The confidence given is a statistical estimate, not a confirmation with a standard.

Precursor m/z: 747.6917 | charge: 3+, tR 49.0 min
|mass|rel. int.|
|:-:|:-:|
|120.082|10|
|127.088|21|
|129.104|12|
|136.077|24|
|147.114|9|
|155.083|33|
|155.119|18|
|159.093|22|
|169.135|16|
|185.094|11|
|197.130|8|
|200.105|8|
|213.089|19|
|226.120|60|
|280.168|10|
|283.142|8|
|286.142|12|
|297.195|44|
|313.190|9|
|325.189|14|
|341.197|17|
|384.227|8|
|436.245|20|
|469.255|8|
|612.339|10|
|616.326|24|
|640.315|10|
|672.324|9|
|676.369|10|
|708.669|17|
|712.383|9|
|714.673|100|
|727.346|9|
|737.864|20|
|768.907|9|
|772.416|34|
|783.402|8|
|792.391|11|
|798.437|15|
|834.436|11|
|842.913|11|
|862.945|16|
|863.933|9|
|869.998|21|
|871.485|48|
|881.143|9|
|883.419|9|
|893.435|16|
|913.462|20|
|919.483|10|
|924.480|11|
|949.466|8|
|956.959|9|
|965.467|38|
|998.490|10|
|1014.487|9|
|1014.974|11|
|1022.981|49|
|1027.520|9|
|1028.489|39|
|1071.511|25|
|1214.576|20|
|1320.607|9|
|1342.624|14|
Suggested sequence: VPDGSTTLQQWDDFSRFNK
How sure: 99%
Alternatives: none in contention
PTMs: none
Calculated mass: 2240.0498 Da
Mass error: +1.5 ppm
From protein: Tektin-2 (TEKT2, Q9UIF3)
Protein's organism: Homo sapiens
Neutral mass: 2240.053 Da
Residues whose order the peaks leave open: G4-S5, L8-Q9, F14-N18
Peak assignments:
- 120.082: imm. F
- 129.104: y1-H2O
- 147.114: y1
- 159.093: imm. W
- 169.135: a2
- 197.130: b2
- 714.673: y18+++
- 792.391: y12++
- 798.437: y6
- 842.913: y13++
- 893.435: y14++
- 913.462: y7
- 956.959: y16-NH3++
- 965.467: y16++
- 1022.981: y17++
- 1027.520: b10
- 1028.489: y8
- 1071.511: y18++
- 1214.576: y9
- 1342.624: y10

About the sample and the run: Sample source (organism): Homo sapiens. The protease here was trypsin. MS2 fragmentation method: HCD.